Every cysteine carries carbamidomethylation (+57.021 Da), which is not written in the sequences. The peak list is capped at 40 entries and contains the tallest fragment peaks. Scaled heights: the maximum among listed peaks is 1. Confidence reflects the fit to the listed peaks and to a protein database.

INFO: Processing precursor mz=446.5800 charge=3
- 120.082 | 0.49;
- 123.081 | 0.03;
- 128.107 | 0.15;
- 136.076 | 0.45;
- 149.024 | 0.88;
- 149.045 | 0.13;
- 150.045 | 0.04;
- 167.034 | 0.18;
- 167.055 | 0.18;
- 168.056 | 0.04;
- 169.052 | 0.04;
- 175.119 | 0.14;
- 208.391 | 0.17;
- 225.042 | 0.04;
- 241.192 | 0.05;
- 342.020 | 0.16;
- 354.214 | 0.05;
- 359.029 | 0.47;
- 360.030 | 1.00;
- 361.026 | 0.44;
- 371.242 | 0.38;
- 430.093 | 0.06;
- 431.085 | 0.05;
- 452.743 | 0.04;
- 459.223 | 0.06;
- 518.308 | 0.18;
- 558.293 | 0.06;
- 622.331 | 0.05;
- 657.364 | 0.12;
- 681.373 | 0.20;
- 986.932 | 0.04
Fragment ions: 175.119 [y1], 371.242 [y3], 518.308 [y4], 681.373 [y5], 459.223 [b4], 558.293 [b5], 657.364 [b6], 354.214 [y3-NH3], 120.082 [imm. F], 136.076 [imm. Y]
Top candidate: PPYTVVYFPVR, 99%
PTMs: none; Molecular formula: C67H96N14O15; Calculated mass: 1336.7180 Da; Precursor error: +0.2 ppm; Explained intensity: 34%; Backbone bonds with an ion: 6 of 10; Organism: Homo sapiens

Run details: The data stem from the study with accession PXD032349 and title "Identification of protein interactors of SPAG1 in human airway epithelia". Species sampled: Homo sapiens. The digest was prepared with trypsin. MS instrument: Q Exactive HF | fragmentation: HCD.